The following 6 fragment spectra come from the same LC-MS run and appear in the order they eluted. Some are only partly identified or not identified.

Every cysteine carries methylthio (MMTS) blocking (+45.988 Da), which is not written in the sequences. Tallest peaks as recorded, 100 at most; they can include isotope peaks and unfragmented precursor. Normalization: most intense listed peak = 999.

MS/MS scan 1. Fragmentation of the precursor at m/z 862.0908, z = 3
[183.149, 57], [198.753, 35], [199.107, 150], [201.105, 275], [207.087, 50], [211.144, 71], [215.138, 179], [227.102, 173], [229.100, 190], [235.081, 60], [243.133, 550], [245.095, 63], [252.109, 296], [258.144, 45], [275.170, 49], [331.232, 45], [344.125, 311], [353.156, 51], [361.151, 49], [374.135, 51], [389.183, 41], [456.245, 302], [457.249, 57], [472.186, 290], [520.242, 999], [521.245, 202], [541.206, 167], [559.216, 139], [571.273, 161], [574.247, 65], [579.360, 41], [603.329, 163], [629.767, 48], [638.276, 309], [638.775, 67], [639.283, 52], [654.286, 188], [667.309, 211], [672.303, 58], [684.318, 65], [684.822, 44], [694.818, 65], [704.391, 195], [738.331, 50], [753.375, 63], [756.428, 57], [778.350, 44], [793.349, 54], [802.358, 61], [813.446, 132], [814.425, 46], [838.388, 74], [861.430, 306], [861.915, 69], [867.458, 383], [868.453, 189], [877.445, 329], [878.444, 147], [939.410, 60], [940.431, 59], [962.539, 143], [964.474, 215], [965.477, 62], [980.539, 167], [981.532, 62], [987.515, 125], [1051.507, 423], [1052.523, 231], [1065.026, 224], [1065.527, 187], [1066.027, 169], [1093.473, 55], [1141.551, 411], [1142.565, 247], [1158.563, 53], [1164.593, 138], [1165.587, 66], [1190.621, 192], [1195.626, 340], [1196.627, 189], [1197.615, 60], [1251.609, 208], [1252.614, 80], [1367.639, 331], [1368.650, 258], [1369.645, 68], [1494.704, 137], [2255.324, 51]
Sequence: HNTLWADHGDQISQIYTGTNALK with an M+1 precursor
Reliability: 0.99
Explained intensity: 19%; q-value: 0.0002; Precursor neutral mass: 2583.251 Da (M+1 peak)
Labelled peaks:
m/z 331.232: y3
m/z 704.391: y7
m/z 867.458: y8
m/z 980.539: y9
m/z 1195.626: y11
m/z 252.109: b2
m/z 353.156: b3
m/z 838.388: b7
m/z 574.247: b10++
m/z 638.276: b11++
m/z 694.818: b12++
m/z 738.331: b13++
m/z 802.358: b14++
m/z 940.431: b16++
m/z 235.081: b2-NH3
m/z 629.767: b11-NH3++
m/z 793.349: b14-H2O++
m/z 638.775: b11++ M+1
m/z 1196.627: y11 M+1

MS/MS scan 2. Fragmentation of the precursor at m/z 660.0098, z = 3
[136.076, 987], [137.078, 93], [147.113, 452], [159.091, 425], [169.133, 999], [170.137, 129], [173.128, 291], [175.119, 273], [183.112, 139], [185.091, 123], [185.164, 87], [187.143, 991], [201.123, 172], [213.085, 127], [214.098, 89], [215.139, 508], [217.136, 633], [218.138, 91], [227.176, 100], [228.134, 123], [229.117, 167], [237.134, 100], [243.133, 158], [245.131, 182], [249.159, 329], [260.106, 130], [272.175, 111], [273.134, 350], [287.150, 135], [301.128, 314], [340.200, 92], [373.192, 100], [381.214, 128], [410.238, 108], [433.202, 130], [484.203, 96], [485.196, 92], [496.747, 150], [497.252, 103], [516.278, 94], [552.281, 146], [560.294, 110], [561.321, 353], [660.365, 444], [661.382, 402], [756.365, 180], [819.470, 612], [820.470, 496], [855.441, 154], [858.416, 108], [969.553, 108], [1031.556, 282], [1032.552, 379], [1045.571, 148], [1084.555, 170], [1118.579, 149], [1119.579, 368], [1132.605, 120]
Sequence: LMQWWLSPDPNKVSFK with an M+2 precursor
Reliability: 0.90
Explained intensity: 32%; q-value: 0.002; Precursor neutral mass: 1977.008 Da (M+2 peak)
Labelled peaks:
m/z 147.113: y1
m/z 381.214: y3
m/z 819.470: y7
m/z 410.238: y7++
m/z 1031.556: y9
m/z 516.278: y9++
m/z 1118.579: y10
m/z 245.131: b2
m/z 373.192: b3
m/z 217.136: a2
m/z 340.200: internal-PNK
m/z 552.281: internal-PDPNK
m/z 159.091: immonium W
m/z 218.138: a2 M+1
m/z 820.470: y7 M+1
m/z 1032.552: y9 M+1
m/z 1119.579: y10 M+1

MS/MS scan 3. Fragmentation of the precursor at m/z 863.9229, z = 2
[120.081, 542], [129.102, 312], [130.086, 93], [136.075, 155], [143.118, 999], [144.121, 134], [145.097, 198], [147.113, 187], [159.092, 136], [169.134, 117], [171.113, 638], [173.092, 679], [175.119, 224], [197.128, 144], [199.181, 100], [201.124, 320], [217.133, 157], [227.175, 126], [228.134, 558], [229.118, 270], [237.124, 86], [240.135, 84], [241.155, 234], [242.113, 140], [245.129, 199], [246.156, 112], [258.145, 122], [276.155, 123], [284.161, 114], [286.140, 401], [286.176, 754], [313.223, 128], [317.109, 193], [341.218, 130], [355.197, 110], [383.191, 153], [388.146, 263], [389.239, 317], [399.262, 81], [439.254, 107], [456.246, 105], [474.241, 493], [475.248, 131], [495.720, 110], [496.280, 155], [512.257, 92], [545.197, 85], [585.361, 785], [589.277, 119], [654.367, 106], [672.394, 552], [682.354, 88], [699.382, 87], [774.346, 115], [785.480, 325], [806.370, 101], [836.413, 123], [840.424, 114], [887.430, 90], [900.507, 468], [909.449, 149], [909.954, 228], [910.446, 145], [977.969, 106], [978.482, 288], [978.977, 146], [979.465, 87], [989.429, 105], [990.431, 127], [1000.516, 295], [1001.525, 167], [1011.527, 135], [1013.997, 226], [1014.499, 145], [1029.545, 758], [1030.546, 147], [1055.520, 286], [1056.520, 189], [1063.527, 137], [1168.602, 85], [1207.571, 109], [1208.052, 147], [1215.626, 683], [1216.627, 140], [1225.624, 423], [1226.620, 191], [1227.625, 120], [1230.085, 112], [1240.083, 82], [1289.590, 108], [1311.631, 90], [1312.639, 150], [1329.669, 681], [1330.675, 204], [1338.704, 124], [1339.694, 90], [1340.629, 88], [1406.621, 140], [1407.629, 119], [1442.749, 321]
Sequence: DSNALGISQSLQSMFK with an M+1 precursor
Reliability: 0.85
Other contenders: something else (0.15)
Explained intensity: 14%; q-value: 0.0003; Precursor neutral mass: 1725.831 Da (M+1 peak)
Labelled peaks:
m/z 147.113: y1
m/z 512.257: y4
m/z 840.424: y7
m/z 1055.520: y9
m/z 1168.602: y10
m/z 1225.624: y11
m/z 1338.704: y12
m/z 317.109: b3
m/z 388.146: b4
m/z 129.102: y1-H2O
m/z 130.086: y1-NH3
m/z 120.081: immonium F
m/z 1056.520: y9 M+1
m/z 1226.620: y11 M+1
m/z 1227.625: y11 M+2

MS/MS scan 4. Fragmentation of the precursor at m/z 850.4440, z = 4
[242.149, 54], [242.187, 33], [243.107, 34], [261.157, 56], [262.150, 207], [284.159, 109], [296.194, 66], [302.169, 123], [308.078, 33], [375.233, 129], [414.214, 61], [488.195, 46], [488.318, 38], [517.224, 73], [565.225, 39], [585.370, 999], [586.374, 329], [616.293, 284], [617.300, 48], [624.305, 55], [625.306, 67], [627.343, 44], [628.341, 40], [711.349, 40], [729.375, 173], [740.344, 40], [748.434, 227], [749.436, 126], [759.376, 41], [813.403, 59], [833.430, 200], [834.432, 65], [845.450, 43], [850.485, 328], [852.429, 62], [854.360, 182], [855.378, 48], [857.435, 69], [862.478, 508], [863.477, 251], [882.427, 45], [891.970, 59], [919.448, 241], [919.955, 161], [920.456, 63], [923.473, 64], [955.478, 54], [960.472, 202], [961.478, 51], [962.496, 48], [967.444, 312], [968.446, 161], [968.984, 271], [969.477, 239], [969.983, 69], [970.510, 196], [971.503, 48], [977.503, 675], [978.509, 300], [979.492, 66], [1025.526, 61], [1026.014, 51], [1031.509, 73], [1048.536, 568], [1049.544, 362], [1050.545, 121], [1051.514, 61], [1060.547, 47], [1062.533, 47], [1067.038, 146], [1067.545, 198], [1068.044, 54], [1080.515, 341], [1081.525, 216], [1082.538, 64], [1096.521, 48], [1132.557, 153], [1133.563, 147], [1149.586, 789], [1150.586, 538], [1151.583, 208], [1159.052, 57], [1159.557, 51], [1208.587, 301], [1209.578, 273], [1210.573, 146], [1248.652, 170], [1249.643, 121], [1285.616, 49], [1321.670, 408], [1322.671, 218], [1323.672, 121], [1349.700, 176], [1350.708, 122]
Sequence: TASHNIDDILQLKDDTGVITVTADNYPLLSR
Reliability: 0.99
Explained intensity: 71%; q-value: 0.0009; Precursor neutral mass: 3397.747 Da
Labelled peaks:
m/z 262.150: y2
m/z 375.233: y3
m/z 488.318: y4
m/z 585.370: y5
m/z 748.434: y6
m/z 862.478: y7
m/z 977.503: y8
m/z 1048.536: y9
m/z 1149.586: y10
m/z 1248.652: y11
m/z 1349.700: y12
m/z 624.305: b6
m/z 854.360: b8
m/z 967.444: b9
m/z 1208.587: b11
m/z 1321.670: b12
m/z 919.448: b17++
m/z 968.984: b18++
m/z 1025.526: b19++
m/z 845.450: y7-NH3
m/z 960.472: y8-NH3
m/z 1031.509: y9-NH3
m/z 1132.557: y10-NH3
m/z 882.427: b16-NH3++
m/z 1067.038: b20-H2O++
m/z 242.149: internal-LQ
m/z 242.187: internal-LK
m/z 284.159: internal-TVT-H2O
m/z 302.169: internal-TVT
m/z 586.374: y5 M+1
m/z 749.436: y6 M+1
m/z 863.477: y7 M+1
m/z 919.955: b17++ M+1
m/z 920.456: b17++ M+2
m/z 961.478: y8-NH3 M+1
m/z 968.446: b9 M+1
m/z 978.509: y8 M+1
m/z 1049.544: y9 M+1
m/z 1050.545: y9 M+2
m/z 1067.545: b20-H2O++ M+1
m/z 1068.044: b20-H2O++ M+2
m/z 1133.563: y10-NH3 M+1
m/z 1150.586: y10 M+1
m/z 1151.583: y10 M+2
m/z 1322.671: b12 M+1
m/z 1323.672: b12 M+2
m/z 1350.708: y12 M+1

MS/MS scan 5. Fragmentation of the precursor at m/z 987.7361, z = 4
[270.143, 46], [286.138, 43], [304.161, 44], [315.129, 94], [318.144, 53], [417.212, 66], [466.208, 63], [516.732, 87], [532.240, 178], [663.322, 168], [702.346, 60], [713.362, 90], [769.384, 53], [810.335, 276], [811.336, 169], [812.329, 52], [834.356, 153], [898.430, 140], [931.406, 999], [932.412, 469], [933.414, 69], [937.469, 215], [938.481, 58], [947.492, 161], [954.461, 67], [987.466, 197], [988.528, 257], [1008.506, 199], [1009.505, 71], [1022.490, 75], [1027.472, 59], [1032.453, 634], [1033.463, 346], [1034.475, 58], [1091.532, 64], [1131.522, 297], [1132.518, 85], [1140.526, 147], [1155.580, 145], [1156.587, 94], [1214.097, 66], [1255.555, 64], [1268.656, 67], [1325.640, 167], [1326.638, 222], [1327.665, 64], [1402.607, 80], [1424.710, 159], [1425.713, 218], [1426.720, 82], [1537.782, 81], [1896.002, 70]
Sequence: DQALSNAHFLLDVLNGIAPGYVDYDLVTPGNTEEER with an M+2 precursor
Reliability: 0.55
Other contenders: DQALSNAHFLLDVLN(deam)GIAPGYVDYDLVTPGNTEEER with an M+1 precursor (0.35)
Precursor neutral mass: 3946.915 Da (M+2 peak)
Labelled peaks, assuming the first:
m/z 304.161: y2
m/z 834.356: y7
m/z 931.406: y8
m/z 466.208: y8++
m/z 1032.453: y9
m/z 516.732: y9++
m/z 1131.522: y10
m/z 1027.472: y18++
m/z 315.129: b3
m/z 1325.640: b12
m/z 663.322: b12++
m/z 1424.710: b13
m/z 1537.782: b14
m/z 318.144: internal-PGY
m/z 417.212: internal-PGYV
m/z 532.240: internal-PGYVD
m/z 932.412: y8 M+1
m/z 933.414: y8 M+2
m/z 1033.463: y9 M+1
m/z 1132.518: y10 M+1
m/z 1326.638: b12 M+1
m/z 1425.713: b13 M+1
m/z 1426.720: b13 M+2

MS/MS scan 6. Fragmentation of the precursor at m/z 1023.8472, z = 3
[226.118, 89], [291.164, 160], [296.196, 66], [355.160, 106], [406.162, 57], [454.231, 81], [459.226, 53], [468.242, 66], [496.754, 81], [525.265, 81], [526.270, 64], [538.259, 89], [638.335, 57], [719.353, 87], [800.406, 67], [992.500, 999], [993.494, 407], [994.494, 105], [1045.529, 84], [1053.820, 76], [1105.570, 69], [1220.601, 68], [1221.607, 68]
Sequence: ISLFEELVDNTIEDTQDIPQEIAYSGK with an M+2 precursor
Reliability: 0.85
Other contenders: something else (0.15)
Explained intensity: 70%; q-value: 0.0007; Precursor neutral mass: 3068.520 Da (M+2 peak)
Labelled peaks:
m/z 291.164: y3
m/z 454.231: y4
m/z 525.265: y5
m/z 638.335: y6
m/z 992.500: y9
m/z 496.754: y9++
m/z 1105.570: y10
m/z 1220.601: y11
m/z 719.353: b6
m/z 296.196: b3-H2O
m/z 226.118: internal-PQ
m/z 355.160: internal-PQE
m/z 468.242: internal-IPQE
m/z 526.270: y5 M+1
m/z 1221.607: y11 M+1

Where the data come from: The analysed material came from Saccharomyces cerevisiae. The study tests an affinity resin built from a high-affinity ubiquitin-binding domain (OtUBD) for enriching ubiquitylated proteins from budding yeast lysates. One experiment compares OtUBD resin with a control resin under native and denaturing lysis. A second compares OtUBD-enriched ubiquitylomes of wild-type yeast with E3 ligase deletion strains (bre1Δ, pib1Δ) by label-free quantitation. Conditions of this sample: material: whole cell lysate, affinity pulldown eluate; medium: YPD; time: mid-exponential phase. The enzyme used for digestion was trypsin. Spectra from Q Exactive.